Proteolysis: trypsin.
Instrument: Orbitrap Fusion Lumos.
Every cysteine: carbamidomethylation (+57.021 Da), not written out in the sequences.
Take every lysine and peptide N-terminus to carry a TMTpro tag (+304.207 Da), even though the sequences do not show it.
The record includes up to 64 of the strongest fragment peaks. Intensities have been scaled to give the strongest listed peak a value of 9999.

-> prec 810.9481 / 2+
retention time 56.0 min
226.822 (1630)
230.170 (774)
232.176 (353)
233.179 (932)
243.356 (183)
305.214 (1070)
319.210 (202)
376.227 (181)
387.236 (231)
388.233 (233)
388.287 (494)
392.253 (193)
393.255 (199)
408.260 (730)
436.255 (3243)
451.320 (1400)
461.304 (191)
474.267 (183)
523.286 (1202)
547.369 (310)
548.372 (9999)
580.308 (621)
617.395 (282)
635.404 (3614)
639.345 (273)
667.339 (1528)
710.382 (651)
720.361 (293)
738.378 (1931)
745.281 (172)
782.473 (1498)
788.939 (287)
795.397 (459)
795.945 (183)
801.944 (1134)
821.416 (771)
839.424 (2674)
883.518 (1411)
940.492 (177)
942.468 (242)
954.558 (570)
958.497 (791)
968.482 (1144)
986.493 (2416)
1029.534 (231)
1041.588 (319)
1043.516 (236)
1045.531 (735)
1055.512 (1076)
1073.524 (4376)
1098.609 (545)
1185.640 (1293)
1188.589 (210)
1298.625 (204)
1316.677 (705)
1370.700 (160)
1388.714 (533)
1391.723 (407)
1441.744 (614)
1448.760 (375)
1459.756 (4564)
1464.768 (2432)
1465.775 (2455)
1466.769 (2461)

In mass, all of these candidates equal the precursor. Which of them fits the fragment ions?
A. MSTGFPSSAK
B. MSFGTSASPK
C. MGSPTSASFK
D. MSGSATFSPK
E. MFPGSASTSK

Best fit: D
b and y ions with a match: 5 for A, 9 for B, 5 for C, 17 for D and 3 for E.

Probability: 99%
Identified fragments:
y2 548.37
b8 1073.52
y3 635.40
b1 436.26
b6 839.42
b7 986.49
b5 738.38
b4 667.34
y4 782.47
y5 883.52
y1 451.32
y9 1185.64
b2 523.29
b7-H2O 968.48
parent-H2O(2+) 801.94
b8-H2O 1055.51
tag ion 305.21
a7 958.50
b6-H2O 821.42
a8 1045.53
a1 408.26
a5 710.38
b3 580.31
y6 954.56
y8 1098.61
y7 1041.59
b5-H2O 720.36
y3-H2O 617.40
a4 639.35